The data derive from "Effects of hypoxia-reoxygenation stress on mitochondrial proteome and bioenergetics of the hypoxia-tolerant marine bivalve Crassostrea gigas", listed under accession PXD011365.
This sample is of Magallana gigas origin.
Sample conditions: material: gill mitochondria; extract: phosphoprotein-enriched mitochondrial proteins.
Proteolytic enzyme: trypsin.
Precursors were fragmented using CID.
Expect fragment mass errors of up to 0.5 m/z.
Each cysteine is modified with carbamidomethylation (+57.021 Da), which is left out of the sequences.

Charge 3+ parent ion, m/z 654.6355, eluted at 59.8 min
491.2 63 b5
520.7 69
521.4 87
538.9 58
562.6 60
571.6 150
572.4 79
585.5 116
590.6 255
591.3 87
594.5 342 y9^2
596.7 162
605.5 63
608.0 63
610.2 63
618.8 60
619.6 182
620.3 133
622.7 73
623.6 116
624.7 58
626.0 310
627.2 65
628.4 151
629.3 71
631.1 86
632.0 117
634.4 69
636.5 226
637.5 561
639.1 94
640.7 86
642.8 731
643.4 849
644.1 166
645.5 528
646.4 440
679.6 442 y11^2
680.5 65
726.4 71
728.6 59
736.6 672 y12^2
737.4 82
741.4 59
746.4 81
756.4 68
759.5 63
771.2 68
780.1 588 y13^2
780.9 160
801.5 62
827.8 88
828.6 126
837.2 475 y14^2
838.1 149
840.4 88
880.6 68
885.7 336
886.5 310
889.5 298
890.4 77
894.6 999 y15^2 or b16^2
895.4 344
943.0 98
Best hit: SSDNSNGLFTEEHQQLR
Est. probability: 99%
Alternatives: none close
Molecular formula: C80H124N26O32
Precursor error: -1.4 ppm
Bond coverage: 5 of 16
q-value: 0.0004
From protein: Acyl-CoA dehydrogenase 6 (A0A8W8N0W7)
Residues: 37-53
Taxon: Magallana gigas
Observed mass: 1960.885 Da